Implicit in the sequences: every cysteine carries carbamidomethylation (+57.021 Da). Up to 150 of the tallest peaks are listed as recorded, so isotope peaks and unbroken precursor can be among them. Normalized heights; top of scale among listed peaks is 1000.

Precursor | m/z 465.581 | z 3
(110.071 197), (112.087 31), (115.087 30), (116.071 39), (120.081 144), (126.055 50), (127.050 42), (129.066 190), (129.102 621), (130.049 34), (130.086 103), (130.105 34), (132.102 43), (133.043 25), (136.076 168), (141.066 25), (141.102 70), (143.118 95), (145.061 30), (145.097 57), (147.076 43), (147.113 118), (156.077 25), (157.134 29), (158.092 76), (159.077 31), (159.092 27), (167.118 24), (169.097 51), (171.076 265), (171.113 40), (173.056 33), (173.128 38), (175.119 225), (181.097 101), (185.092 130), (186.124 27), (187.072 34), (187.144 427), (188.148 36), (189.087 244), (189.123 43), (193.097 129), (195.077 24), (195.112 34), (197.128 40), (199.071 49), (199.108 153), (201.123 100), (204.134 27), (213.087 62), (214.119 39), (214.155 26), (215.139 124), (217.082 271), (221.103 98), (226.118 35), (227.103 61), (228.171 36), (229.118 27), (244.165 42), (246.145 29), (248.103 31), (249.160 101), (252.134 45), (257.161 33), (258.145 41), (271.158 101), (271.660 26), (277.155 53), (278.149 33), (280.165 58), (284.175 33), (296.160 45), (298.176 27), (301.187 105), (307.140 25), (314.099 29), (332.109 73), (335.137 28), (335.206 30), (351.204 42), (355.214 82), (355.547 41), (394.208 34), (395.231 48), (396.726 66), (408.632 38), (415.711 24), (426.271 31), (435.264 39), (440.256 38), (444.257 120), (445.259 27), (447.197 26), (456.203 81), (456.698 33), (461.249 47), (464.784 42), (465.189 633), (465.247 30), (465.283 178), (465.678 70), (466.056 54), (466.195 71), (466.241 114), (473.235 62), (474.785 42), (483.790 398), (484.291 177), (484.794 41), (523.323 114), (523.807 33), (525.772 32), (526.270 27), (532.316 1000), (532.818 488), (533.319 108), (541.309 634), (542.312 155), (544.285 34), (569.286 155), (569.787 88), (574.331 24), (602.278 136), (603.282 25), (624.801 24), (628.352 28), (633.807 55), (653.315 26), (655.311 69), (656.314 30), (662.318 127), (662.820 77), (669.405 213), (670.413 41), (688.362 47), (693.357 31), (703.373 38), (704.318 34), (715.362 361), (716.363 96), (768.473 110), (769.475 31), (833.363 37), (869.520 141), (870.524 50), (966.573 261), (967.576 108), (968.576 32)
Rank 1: TDDPPTVKPPTAR
Confidence: confident, 99%
Alternative assignments: none
Share of listed intensity explained: 42% | Bonds covered: 9 of 12 | Peptide ends: one end was not made by the enzyme | Residues the ladder does not order: T1-D2, P10-A12
Identified fragments: 112.087 is R-NH3 immonium, 158.092 is y1-NH3, 175.119 is y1, 189.087 is a2, 199.071 is b2-H2O, 214.119 is y4-NH3(2+), 217.082 is b2, 271.158 is y5(2+), 271.660 is y5(2+)+i, 278.149 is PPT-H2O internal, 280.165 is PTV-H2O internal, 296.160 is PPT internal, 298.176 is PTV internal, 314.099 is b3-H2O, 332.109 is b3, 335.206 is y6(2+), 355.214 is y10(3+), 355.547 is y10(3+)+i, 395.231 is PPTV internal, 426.271 is PTVK internal, 435.264 is y8(2+), 444.257 is y4, 445.259 is y4+i, 474.785 is y9-H2O(2+), 483.790 is y9(2+), 484.291 is y9(2+)+i, 484.794 is y9(2+)+2i, 523.323 is PPTVK internal, 523.807 is y10-NH3(2+), 532.316 is y10(2+), 532.818 is y10(2+)+i, 533.319 is y10(2+)+2i, 541.309 is y5, 542.312 is y5+i, 669.405 is y6, 670.413 is y6+i, 768.473 is y7, 769.475 is y7+i, 869.520 is y8, 870.524 is y8+i, 966.573 is y9, 967.576 is y9+i, 968.576 is y9+2i

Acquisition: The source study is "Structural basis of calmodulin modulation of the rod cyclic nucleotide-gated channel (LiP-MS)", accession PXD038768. Taxonomy: Bos taurus. Sample conditions: material: rod outer segment membranes. Digested with trypsin. Spectra were acquired by HCD fragmentation; the instrument was Orbitrap Exploris 480.